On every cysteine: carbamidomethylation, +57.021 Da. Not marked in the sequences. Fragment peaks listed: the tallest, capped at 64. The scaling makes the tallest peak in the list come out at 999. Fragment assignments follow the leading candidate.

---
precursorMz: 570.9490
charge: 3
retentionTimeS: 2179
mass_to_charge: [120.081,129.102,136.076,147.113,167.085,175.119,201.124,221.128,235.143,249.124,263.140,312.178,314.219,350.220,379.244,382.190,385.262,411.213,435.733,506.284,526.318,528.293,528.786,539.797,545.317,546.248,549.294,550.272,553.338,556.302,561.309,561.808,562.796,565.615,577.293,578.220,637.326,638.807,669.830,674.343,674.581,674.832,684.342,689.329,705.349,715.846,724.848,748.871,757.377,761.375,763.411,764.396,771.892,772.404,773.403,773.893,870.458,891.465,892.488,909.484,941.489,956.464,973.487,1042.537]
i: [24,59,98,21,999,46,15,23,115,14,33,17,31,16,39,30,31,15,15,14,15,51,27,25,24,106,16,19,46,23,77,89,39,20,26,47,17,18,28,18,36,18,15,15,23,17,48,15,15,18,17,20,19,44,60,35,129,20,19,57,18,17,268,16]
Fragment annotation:
* 175.12 = y(1)
* 312.18 = y(2)
* 773.40 = y(6)
* 870.46 = y(7)
* 435.73 = y(7)++
* 941.49 = y(8)
* 1042.54 = y(9)
* 638.81 = y(11)++
* 689.33 = y(12)++
* 724.85 = y(13)++
* 263.14 = b(2)
* 715.85 = y(13)-H2O++
* 235.14 = a(2)
* 120.08 = imm. F
* 136.08 = imm. Y
ID: YVATSM[+15.9949]TAPSNFLHR
Estimated probability: 99%
Formula: C75H115N21O23S
Theoretical neutral mass: 1709.8195 Da
Cleavages seen: 9 of 14
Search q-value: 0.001
Protein match: Inactive hydroxysteroid dehydrogenase-like protein 1 (HSDL1, Q3SXM5)
Position in protein: 250-264
Organism: Homo sapiens
Precursor neutral mass: 1709.825 Da
Termini: one end was not made by the enzyme
Residues the ladder does not order: Y1-V2, S5-M6, S10-L13

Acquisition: The sample material stems from Homo sapiens. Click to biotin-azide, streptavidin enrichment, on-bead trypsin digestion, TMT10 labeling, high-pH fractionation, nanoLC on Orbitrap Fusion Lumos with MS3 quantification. Digestion was done with trypsin. Acquired on Orbitrap Fusion Lumos with HCD.